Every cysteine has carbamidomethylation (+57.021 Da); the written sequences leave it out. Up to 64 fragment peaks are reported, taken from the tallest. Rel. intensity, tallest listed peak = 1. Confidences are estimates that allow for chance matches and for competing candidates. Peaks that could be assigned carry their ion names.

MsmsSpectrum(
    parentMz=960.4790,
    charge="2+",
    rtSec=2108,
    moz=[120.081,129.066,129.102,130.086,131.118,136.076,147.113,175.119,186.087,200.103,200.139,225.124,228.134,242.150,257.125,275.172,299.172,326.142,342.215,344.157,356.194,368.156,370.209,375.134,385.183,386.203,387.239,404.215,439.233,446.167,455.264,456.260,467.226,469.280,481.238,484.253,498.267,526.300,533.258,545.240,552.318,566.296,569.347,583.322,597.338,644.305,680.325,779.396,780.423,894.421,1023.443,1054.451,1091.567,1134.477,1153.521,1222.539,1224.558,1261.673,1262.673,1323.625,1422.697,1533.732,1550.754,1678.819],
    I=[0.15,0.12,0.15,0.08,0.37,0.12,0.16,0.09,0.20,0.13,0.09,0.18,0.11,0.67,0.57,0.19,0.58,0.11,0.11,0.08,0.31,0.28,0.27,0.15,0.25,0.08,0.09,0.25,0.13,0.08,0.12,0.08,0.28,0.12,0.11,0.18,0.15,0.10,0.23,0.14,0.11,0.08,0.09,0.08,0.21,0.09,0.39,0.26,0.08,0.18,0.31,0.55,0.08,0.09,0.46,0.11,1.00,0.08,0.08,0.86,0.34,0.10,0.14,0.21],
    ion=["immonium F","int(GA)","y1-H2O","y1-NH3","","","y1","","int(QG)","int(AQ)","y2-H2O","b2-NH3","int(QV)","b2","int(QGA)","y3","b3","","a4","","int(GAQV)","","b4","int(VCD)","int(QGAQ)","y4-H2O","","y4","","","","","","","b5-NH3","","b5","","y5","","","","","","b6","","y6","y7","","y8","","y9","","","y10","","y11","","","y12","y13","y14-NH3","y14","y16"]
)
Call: IQGAQVVAVCDVFEEGAK - 99%
Mods: only the fixed ones; Intensity explained: 73%; Precursor neutral mass: 1918.943 Da; Order not shown by the fragments: I1-Q2, G16-A17

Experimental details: Peptides were produced with trypsin as the protease. Tandem mass spectra were obtained on Q Exactive HF by means of HCD fragmentation.